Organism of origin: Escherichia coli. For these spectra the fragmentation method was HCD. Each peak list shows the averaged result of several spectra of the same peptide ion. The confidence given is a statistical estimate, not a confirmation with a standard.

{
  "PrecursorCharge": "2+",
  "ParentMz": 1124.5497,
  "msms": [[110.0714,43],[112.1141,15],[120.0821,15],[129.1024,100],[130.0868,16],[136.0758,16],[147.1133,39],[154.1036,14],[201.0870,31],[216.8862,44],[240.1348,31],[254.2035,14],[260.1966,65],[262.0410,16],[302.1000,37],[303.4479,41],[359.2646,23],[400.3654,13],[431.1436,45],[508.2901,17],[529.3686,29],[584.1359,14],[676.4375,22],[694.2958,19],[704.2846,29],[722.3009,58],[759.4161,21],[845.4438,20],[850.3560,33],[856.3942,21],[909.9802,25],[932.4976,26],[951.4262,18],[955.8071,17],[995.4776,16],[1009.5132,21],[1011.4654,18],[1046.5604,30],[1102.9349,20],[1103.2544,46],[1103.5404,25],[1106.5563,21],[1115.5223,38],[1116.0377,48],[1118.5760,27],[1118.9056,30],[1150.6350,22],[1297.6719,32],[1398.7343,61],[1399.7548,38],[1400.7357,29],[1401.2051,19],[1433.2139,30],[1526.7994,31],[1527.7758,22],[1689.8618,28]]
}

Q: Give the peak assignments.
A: y(1) 147.1133 | y(2) 260.1966 | y(3) 359.2646 | y(5) 529.3686 | y(6) 676.4375 | y(9) 1150.6350 | y(10) 1297.6719 | y(11) 1398.7343 | y(12) 1526.7994 | y(13) 1689.8618 | y(13)^2 845.4438 | y(16)^2 1009.5132 | b(3) 302.1000 | b(4) 431.1436 | b(6) 722.3009 | b(7) 850.3560 | b(8) 951.4262 | y(1)-H2O 129.1024 | y(1)-NH3 130.0868 | b(6)-H2O 704.2846 | a(6) 694.2958 | prec-H2O^2 1115.5223 | prec-NH3^2 1116.0377 | int. AE 201.0870 | immonium F 120.0821 | immonium Y 136.0758 | y(11) 13C 1399.7548 | y(11) 13C2 1400.7357

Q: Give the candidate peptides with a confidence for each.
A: DDAEKYQTFW[+31.9898]QQFGLVLK [firm, 99%]

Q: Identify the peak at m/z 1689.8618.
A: The peak at m/z 1689.8618 is y(13): the last 13 residues (YQTFWQQFGLVLK), charge 1+.

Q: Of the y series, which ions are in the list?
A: y1, y2, y3, y5, y6, y9, y10, y11, y12, y13 and y16.

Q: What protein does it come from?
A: Chaperone protein HtpG (htpG, P0A6Z3), residues 366 to 383.

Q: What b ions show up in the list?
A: b3, b4, b6, b7 and b8.